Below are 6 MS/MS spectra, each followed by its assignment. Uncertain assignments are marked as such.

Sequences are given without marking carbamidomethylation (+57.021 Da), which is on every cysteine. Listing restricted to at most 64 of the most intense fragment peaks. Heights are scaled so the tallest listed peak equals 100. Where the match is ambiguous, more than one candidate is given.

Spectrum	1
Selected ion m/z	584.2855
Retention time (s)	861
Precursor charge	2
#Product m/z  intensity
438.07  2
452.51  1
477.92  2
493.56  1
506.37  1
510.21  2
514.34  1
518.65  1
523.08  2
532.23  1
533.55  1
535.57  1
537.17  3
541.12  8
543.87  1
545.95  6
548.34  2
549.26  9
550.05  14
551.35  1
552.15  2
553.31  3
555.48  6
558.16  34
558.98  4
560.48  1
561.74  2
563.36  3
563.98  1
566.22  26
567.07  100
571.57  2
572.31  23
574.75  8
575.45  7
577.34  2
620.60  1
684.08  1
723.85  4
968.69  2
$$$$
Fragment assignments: none made
Top hit: unknown

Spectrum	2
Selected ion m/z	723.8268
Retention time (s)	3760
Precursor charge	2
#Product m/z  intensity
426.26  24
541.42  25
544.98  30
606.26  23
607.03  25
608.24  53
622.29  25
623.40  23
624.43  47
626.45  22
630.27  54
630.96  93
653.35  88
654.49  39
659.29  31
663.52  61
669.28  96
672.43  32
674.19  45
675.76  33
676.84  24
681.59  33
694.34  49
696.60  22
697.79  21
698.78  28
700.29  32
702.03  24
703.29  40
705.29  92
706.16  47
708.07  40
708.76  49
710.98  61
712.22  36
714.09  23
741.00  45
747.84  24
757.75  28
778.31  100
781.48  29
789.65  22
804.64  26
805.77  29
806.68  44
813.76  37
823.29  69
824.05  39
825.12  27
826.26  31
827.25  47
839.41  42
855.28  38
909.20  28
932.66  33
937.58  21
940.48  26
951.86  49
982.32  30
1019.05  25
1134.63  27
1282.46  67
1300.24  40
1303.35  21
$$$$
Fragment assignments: none made
Top hit: none found

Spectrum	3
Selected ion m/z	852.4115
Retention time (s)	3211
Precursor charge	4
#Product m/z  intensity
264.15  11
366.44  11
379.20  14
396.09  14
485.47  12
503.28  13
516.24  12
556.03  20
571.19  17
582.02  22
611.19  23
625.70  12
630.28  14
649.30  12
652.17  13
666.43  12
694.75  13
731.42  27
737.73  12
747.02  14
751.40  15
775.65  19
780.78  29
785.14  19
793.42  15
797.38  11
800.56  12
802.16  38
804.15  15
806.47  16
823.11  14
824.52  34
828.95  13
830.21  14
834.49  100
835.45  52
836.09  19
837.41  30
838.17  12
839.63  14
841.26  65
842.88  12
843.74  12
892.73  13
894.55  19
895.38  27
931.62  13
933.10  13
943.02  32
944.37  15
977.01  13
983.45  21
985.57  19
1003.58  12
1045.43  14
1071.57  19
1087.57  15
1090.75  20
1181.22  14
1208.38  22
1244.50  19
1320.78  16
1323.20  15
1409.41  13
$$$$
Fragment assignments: none made
Top hit: unknown

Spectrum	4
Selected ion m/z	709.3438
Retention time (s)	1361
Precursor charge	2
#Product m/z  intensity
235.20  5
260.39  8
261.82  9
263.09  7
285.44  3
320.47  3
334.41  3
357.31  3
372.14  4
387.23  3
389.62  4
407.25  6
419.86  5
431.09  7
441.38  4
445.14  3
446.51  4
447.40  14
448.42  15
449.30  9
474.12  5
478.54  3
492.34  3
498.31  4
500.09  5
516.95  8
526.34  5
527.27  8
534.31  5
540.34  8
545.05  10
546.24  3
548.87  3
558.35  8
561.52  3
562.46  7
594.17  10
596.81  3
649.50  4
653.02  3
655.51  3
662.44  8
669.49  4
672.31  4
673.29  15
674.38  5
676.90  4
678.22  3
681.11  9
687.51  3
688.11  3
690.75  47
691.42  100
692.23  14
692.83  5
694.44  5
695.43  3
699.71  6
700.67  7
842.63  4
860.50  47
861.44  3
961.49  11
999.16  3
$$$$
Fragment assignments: {"662.44": "y6", "860.50": "y8 +PT", "961.49": "y9 +T", "558.35": "b5", "655.51": "b6 +P", "540.34": "b5-H2O", "861.44": "y8 iso1"}
Top hit: IEDVTPTPSDSTR (tentative)

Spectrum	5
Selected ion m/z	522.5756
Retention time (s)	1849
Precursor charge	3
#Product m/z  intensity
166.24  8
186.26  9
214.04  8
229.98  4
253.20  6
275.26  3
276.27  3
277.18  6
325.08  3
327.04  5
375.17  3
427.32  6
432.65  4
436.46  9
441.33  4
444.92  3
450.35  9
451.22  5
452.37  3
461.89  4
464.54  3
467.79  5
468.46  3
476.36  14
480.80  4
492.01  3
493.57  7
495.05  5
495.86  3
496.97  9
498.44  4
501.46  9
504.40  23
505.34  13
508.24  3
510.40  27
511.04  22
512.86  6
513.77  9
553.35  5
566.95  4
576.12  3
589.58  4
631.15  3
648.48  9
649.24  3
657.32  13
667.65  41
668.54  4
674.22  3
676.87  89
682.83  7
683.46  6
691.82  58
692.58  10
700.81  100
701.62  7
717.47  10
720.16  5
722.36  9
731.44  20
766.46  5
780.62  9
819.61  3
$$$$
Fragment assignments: none made
Top hit: no reliable match

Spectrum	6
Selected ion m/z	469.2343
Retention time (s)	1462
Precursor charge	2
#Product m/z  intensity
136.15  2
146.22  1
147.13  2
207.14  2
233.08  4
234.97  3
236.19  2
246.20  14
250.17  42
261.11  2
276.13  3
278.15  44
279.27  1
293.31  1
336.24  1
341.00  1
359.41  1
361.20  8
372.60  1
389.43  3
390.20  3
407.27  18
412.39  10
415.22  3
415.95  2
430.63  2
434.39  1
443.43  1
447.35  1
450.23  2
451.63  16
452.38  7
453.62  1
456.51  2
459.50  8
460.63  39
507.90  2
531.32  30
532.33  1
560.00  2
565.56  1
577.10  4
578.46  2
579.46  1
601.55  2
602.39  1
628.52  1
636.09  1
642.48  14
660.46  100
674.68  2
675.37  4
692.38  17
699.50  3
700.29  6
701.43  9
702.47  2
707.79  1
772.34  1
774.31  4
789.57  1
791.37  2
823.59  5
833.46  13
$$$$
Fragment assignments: {"246.20": "y2 +VK", "361.20": "y3 +D", "531.32": "y5 +GL", "660.46": "y6 +E", "823.59": "y7 +Y", "412.39": "y7++", "278.15": "b2 +NY", "407.27": "b3 +E", "577.10": "b5 +GL", "692.38": "b6 +D", "791.37": "b7 +V", "456.51": "y4-H2O", "642.48": "y6-H2O", "261.11": "b2-NH3", "675.37": "b6-NH3", "774.31": "b7-NH3", "250.17": "a2", "460.63": "p-H2O++", "532.33": "y5 iso1"}
Top hit: NYEGLDVK (good)
Calculated monoisotopic mass: 936.4553 Da | Order taken from the database: G4-L5

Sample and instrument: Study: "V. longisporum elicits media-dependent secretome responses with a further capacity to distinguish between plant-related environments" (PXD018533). Organism: Verticillium longisporum. Sample details: strain: Vl43; material: culture supernatant (exoproteome); medium: simulated xylem medium; time: 4 days in test medium after 4 days pre-culture. Digested with trypsin. Tandem mass spectra were obtained on LTQ Orbitrap Velos by means of CID fragmentation. Fragment m/z values are accurate only to about 0.5.